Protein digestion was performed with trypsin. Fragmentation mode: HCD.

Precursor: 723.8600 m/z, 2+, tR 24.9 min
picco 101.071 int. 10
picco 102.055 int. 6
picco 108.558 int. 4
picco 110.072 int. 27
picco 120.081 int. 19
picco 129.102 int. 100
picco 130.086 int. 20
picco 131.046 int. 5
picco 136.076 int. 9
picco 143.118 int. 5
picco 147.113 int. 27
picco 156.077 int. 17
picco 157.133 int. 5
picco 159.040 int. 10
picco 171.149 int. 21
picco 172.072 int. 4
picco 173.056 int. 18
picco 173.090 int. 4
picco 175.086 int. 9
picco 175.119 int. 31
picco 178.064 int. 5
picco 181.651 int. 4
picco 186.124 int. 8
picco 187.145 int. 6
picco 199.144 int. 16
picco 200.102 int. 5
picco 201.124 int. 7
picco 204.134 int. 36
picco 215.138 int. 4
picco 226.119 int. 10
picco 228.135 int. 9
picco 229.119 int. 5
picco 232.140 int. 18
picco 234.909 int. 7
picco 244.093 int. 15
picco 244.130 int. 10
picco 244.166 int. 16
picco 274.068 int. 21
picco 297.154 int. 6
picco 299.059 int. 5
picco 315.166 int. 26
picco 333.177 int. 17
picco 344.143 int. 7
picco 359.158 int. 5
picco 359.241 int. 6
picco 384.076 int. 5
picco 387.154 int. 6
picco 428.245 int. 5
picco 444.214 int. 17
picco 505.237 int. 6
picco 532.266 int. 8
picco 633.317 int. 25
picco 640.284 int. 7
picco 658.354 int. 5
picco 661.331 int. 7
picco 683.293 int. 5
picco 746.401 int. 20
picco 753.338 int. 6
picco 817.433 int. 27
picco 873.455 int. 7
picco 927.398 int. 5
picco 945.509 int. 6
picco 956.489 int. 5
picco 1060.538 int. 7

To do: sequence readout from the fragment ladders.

The precursor at m/z 723.8600, charge 2+, has a neutral mass of 1445.705 Da.

y ions: C-terminus first, starting mass water plus a proton (19.018):
y1 147.113: +128.095 = K
y2 204.134: +57.021 = G
y3 333.177: +129.043 = E
y5 532.266: +199.089 = maybe A + Q; order not shown
y6 633.317: +101.051 = T
y7 746.401: +113.084 = L/I
y8 817.433: +71.032 = A
Difference between MH+ and the last y ion: 629.28 = a gap that this step does not resolve

b ions: N-terminus first, starting mass one proton (1.007):
b1 159.040: +158.033 = D with the terminal +43.01
b2 274.068: +115.028 = D
b3 387.154: +113.086 = L/I

Across the two ladders, b 387.154 to the complement of y 817.433: 243.13 = maybe D + K, or R + S; order not shown

What the steps support is [Carbamyl]-DDL<243.13>ALT<199.089>EGK; they leave the rest open. Each L may be isoleucine.

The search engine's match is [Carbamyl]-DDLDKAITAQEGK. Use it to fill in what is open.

243.13 = DK (calculated 243.122)
199.089 = AQ (calculated 199.096)
The whole peptide comes to 1445.700 Da, against 1445.705 measured.

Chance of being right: 99%
Peak labels: y1-H2O+ at 129.102; y2+ at 204.134; y1+ at 147.113; y8+ at 817.433; y3-H2O+ at 315.166; y6+ at 633.317; b2+ at 274.068; y7+ at 746.401; y1-NH3+ at 130.086; y4-NH3+ at 444.214; y3+ at 333.177; b1+ at 159.040; imm Q at 101.071; y2-H2O+ at 186.124; y5+ at 532.266; int DLD at 344.143; imm E at 102.055; b3+ at 387.154; b6-H2O+ at 683.293; a3+ at 359.158; a1+ at 131.046